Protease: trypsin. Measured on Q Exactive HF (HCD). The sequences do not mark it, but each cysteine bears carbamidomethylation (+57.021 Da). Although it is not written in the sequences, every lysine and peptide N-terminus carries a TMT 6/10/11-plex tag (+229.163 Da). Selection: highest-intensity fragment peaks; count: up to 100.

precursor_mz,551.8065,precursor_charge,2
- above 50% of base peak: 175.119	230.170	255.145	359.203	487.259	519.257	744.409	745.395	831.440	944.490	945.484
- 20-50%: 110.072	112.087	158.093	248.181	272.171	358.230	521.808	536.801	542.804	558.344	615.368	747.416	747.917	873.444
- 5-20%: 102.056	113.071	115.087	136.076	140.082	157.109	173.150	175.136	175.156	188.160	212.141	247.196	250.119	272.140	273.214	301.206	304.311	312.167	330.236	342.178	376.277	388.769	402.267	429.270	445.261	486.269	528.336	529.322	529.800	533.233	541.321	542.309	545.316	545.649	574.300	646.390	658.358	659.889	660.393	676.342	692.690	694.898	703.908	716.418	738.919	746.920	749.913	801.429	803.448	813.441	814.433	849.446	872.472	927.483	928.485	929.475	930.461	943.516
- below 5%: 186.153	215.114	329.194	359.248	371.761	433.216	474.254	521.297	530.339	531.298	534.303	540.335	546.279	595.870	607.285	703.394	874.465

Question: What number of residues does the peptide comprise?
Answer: 8 residues long.

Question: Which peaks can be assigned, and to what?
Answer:
ion	m/z
y1	175.12
y2	272.17
y3	359.20
y6	658.36
b1	358.23
b2	445.26
b3	558.34
b4	615.37
b5	744.41
b6	831.44
b7	928.49
y1-H2O	157.11
y1-NH3	158.09
y2-NH3	255.15
y3-NH3	342.18
b3-H2O	540.34
b3-NH3	541.32
a1	330.24
a5	716.42
a6	803.45
precursor-H2O++	542.80
immonium E	102.06
immonium R-NH3	112.09
intact tag	230.17

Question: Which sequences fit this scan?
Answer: QSLGESPR - 99%

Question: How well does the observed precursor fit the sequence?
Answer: The theoretical m/z is 551.8063, which gives an error of +0.3 ppm.

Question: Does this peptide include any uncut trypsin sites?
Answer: None.

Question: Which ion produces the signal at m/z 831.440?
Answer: m/z 831.440 is assigned as b6, that is, the first 6 residues (QSLGES), charge 1+.